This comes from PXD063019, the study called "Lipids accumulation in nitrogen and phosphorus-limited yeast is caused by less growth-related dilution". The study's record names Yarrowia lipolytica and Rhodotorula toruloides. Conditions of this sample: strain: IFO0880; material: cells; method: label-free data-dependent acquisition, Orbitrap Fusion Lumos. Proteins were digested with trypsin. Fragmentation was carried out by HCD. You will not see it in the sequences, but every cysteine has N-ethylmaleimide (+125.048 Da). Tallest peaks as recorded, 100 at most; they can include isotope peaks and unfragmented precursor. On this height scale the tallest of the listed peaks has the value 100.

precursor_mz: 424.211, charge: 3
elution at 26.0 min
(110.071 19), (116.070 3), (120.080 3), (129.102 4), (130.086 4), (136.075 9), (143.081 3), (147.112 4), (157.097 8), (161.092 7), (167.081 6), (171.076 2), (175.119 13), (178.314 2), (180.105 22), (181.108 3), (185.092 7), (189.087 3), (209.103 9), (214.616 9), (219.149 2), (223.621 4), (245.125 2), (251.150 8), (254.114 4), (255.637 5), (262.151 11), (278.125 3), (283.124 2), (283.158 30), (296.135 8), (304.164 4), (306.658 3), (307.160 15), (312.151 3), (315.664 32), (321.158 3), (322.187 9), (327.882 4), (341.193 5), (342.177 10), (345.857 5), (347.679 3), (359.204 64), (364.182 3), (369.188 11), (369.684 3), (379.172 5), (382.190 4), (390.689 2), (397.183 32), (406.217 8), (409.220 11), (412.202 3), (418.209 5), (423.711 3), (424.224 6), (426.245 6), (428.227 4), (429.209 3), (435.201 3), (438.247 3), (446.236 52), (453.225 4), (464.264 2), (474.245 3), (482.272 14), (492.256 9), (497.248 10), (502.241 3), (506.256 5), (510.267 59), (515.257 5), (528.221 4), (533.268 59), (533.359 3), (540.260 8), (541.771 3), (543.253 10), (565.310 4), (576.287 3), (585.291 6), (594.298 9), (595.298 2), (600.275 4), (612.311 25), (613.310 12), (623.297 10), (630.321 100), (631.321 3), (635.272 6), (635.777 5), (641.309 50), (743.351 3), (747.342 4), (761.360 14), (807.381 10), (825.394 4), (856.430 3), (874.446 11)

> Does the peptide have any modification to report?
No, nothing to report.

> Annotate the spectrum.
y(1) +R	175.119
y(2) +S	262.151
y(3) +P	359.204
y(3)++	180.105
y(4) +S	446.236
y(4)++	223.621
y(5) +S	533.268
y(6) +P	630.321
y(6)++	315.664
y(7) +M	761.360
y(8) +L	874.446
y(9)++ +H	506.256
y(10)++ +A	541.771
y(11)++ +S	585.291
b(2) +TS	189.087
b(4) +AH	397.183
b(5) +L	510.267
b(5)++	255.637
b(6) +M	641.309
b(6)++	321.158
b(7)++ +P	369.684
b(8) +S	825.394
y(2)-NH3	245.125
y(3)-H2O	341.193
y(3)-NH3	342.177
y(4)-H2O	428.227
y(4)-NH3	429.209
y(4)-H2O++	214.616
y(5)-H2O	515.257
y(6)-H2O	612.311
y(6)-H2O++	306.658
y(7)-H2O	743.351
y(8)-H2O	856.430
y(9)-H2O++	497.248
y(11)-H2O++	576.287
b(2)-H2O	171.076
b(4)-H2O	379.172
b(5)-H2O	492.256
b(6)-H2O	623.297
b(6)-H2O++	312.151
b(8)-H2O	807.381
a(2)	161.092
a(4)	369.188
a(5)	482.272
a(6)	613.310
prec-H2O+++	418.209
PS-CO internal	157.097
PS-H2O internal	167.081
AH-CO internal	181.108
PS internal	185.092
AH internal	209.103
HL internal	251.150
SAH-H2O internal	278.125
SAH internal	296.135
AHL internal	322.187
HLM internal	382.190
SAHL internal	409.220
AHLM internal	453.225
H immonium	110.071
y(6) iso1	631.321

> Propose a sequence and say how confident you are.
TSAHLMPSSPSR
Match probability: 99%

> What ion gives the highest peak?
At m/z 630.321: y(6), corresponding to the last 6 residues (PSSPSR), charge 1+.

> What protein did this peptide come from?
Chloride channel protein (FGENESH: predicted gene_6.310, A0A0K3CG23, Rhodotorula toruloides), residues 384 to 395 (other genes whose proteins hold it: 2).

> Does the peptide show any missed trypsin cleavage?
None.